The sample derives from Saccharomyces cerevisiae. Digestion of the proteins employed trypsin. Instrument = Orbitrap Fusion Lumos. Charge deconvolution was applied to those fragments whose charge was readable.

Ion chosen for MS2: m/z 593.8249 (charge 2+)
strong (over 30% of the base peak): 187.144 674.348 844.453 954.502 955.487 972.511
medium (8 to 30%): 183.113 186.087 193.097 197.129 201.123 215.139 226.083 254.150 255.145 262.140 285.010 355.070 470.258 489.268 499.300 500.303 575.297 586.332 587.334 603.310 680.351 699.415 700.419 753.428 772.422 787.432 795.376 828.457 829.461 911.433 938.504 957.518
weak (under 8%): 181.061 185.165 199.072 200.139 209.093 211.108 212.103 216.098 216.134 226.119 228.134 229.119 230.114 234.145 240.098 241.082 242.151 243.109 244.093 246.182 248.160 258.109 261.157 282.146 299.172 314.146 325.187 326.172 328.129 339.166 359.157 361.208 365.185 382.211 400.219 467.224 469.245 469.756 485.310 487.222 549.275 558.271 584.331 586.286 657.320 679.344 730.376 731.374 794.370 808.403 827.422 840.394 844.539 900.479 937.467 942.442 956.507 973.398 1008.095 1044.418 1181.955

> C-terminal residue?
K (lysine).

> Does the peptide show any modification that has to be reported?
The answer is no.

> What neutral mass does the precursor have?
Result 1185.635 Da; calc: (m/z − 1.00728) × 2.

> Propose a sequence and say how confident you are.
TLQGIANQVDK 99%

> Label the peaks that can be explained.
internal-QG (186.087); a2 (187.144); b2-H2O (197.129); internal-QV-CO (200.139); b2 (215.139); internal-QV (228.134); internal-LQ (242.151); internal-NQ (243.109); y2 (262.140); internal-LQG (299.172); internal-ANQ (314.146); b3-H2O (325.187); b3-NH3 (326.172); y3 (361.208); b4-H2O (382.211); b4 (400.219); y4 (489.268); y5-NH3 (586.286); y5 (603.310); y6-NH3 (657.320); y6 (674.348); y7 (787.432); y8-NH3 (827.422); y8 (844.453); y9-H2O (954.502); y9-NH3 (955.487); y9 (972.511)

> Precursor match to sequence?
m/z calculated: 593.8250. Resulting error: -0.1 ppm.

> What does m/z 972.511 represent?
The peak at m/z 972.511 belongs to y9, i.e. the last 9 residues (QGIANQVDK), charge 1+.

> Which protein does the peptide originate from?
Autophagy-related protein 2 (ATG2, P53855), residues 1565 to 1575.